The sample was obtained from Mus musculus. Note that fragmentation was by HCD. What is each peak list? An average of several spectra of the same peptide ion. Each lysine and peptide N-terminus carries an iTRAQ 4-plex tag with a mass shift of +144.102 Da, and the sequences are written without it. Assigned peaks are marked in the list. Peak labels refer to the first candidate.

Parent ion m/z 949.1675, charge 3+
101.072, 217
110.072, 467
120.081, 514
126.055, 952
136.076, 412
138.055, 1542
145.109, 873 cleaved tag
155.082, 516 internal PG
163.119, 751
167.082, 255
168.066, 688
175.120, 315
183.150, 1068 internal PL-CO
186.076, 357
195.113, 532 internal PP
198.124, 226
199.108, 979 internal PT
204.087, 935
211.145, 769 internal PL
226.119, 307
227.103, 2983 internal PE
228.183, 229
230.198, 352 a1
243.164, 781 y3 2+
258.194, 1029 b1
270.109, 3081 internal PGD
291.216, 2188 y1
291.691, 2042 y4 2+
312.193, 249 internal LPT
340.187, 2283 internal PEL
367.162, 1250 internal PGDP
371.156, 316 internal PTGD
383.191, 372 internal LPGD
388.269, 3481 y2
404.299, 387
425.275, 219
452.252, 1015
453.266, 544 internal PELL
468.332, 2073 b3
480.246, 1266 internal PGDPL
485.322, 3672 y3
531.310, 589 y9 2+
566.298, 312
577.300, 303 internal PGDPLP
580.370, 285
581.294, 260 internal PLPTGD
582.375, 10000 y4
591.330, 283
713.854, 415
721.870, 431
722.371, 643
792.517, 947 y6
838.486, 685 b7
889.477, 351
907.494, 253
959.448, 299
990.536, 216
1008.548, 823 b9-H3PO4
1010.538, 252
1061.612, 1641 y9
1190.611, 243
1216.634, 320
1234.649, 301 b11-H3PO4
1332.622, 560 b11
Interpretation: IPLPTGDTS(ph)PEPELLPGDPLPPPK 75%; else IPLPTGDT(ph)SPEPELLPGDPLPPPK 10%
These differ only in where the modification sits.
Protein match: Eukaryotic translation initiation factor 3 subunit G (Eif3g, Q9Z1D1)
Organism: Mus musculus